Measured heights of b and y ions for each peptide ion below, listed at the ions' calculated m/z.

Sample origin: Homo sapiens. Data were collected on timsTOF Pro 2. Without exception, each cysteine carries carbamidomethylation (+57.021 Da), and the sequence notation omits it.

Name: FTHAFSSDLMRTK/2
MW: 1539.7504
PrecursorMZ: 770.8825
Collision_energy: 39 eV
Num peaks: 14
248.160 49 y2
386.182 67 b3
457.219 83 b4
535.302 35 y4
604.288 72 b5
648.386 45 y5
691.320 31 b6
763.413 80 y6
850.445 92 y7
893.379 47 b8
937.477 69 y8
1084.546 61 y9
1155.583 100 y10
1293.604 15 b11

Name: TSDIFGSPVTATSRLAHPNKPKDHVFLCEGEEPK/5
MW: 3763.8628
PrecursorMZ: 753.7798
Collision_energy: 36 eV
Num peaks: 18
244.166 68 y2
304.114 67 b3
373.208 70 y3
417.198 100 b4
559.272 37 y5
564.266 77 b5
672.816 90 y11^2+
767.399 36 b15^2+
842.904 67 y14^2+
848.345 23 y7
961.430 50 y8
1005.489 45 b10
1012.499 57 y17^2+
1076.526 40 b11
1081.028 57 y18^2+
1108.498 28 y9
1431.222 46 y25^2+
1684.800 54 y14

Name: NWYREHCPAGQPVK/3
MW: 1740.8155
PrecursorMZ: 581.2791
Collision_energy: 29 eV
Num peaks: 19
301.130 21 b2
343.234 49 y3
348.706 45 y7^2+
428.721 40 y8^2+
443.701 32 b6^2+
523.717 100 b7^2+
528.314 30 y5
599.351 34 y6
620.294 38 b4
636.272 25 b10^2+
696.404 42 y7
700.302 79 b11^2+
721.354 59 y12^2+
749.337 31 b5
798.362 29 b13^2+
814.394 60 y13^2+
886.395 20 b6
1046.426 19 b7
1122.536 18 y10

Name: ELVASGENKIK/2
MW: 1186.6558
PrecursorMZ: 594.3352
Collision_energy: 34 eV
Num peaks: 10
243.134 76 b2
342.202 65 b3
502.335 59 y4
631.377 46 y5
686.336 58 b7
688.399 56 y6
775.431 71 y7
846.468 58 y8
945.536 100 y9
1041.557 42 b10

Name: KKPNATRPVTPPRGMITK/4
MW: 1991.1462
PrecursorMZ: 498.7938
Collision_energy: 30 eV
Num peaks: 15
450.260 59 y8^2+
496.804 77 b9^2+
500.784 100 y9^2+
549.307 74 y5
550.318 68 y10^2+
676.895 82 y12^2+
705.408 56 y6
727.419 99 y13^2+
762.938 64 y14^2+
819.959 97 y15^2+
868.485 77 y16^2+
899.513 35 y8
923.528 13 b17^2+
1000.561 29 y9
1196.682 71 y11